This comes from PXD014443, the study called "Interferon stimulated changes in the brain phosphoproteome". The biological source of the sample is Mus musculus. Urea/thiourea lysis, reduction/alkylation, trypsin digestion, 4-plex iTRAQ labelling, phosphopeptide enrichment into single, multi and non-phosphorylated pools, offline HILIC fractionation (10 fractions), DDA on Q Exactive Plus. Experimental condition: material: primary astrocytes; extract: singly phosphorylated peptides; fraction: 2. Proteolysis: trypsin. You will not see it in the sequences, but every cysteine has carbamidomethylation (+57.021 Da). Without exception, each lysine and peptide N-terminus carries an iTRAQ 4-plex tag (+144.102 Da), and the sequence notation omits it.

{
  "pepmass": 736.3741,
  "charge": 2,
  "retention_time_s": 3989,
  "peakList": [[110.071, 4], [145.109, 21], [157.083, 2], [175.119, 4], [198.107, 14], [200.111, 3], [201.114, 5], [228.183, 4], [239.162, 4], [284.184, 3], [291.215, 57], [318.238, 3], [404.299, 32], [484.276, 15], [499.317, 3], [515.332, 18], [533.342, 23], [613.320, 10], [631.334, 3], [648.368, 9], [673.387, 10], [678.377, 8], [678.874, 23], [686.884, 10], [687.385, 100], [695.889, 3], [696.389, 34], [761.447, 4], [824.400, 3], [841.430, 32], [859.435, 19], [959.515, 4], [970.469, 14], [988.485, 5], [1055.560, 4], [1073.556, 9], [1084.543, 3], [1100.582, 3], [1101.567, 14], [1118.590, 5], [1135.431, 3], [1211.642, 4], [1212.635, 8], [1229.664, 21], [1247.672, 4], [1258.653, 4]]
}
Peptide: RNS[+79.9663]EIDELK, probability 99%
Modifications: phosphorylation on S3; Formula: C53[13C]6H103N16[15N]2O23P; Theoretical neutral mass: 1470.7323 Da; Error: +0.9 ppm; Matched intensity: 59%; Bonds covered: 5 of 8; From protein: Pericentrin (Pcnt, P48725); Residues: 1435-1443; Protein's organism: Mus musculus; Residues the ladder does not order: R1-E4
Fragment matches: y1 at 291.22 | y2 at 404.30 | y3 at 533.34 | y4 at 648.37 | y5 at 761.45 | y3-H2O at 515.33 | y7-H3PO4 at 959.52 | y8-H3PO4 at 1073.56 | b3-H3PO4 at 484.28 | b4-H3PO4 at 613.32 | b6-H3PO4 at 841.43 | b7-H3PO4 at 970.47 | prec-H3PO4^2 at 687.39 | cleaved tag at 145.11